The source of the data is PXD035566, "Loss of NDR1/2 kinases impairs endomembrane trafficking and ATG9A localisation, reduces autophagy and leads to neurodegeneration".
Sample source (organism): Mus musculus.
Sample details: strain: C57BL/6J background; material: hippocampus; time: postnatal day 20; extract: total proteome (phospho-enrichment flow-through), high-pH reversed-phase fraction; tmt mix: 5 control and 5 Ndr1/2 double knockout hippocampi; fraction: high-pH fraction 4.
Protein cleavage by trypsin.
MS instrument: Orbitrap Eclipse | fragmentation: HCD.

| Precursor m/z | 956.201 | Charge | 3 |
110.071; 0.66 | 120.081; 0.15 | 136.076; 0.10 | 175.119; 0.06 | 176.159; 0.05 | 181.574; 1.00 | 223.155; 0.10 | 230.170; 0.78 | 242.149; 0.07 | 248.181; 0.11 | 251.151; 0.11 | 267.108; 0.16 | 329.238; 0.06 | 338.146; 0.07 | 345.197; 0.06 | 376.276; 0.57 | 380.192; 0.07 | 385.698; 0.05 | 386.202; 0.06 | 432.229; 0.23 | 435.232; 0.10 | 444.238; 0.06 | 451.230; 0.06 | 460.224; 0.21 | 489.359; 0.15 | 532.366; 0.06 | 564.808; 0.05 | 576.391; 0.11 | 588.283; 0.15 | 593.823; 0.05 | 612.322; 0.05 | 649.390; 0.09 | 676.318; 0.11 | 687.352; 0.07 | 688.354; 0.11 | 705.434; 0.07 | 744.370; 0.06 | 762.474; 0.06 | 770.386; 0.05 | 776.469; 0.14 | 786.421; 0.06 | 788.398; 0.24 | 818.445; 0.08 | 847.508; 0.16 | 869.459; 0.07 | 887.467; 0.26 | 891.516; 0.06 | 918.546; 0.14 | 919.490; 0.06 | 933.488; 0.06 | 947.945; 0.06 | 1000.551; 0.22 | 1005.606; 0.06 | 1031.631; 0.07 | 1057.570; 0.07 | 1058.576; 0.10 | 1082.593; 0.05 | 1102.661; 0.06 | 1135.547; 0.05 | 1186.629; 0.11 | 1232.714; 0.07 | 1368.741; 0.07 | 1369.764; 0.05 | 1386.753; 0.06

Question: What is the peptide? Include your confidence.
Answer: (tmt)-DDQVTVIGAGVTLHEALAAAESLK(tmt) (confidence 0.99)

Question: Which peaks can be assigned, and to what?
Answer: 110.071 is imm H, 223.155 is internal LH-CO, 230.170 is whole tag, 242.149 is internal IGA, 251.151 is internal LH, 267.108 is internal HE, 338.146 is internal HEA, 345.197 is b1, 376.276 is y1, 380.192 is internal LHE, 432.229 is a2, 451.230 is internal LHEA, 460.224 is b2, 489.359 is y2, 576.391 is y3, 588.283 is b3, 687.352 is b4, 705.434 is y4, 770.386 is b5-H2O, 776.469 is y5, 788.398 is b5, 818.445 is b14++, 847.508 is y6, 869.459 is b6-H2O, 887.467 is b6, 918.546 is y7, 1000.551 is b7, 1031.631 is y8, 1057.570 is b8, 1102.661 is y9

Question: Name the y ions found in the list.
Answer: y1, y2, y3, y4, y5, y6, y7, y8 and y9.

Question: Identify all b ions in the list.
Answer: b1, b2, b3, b4, b5, b6, b7, b8 and b14.

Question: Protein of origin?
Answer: Transketolase (Tkt, P40142), residues 500 to 523.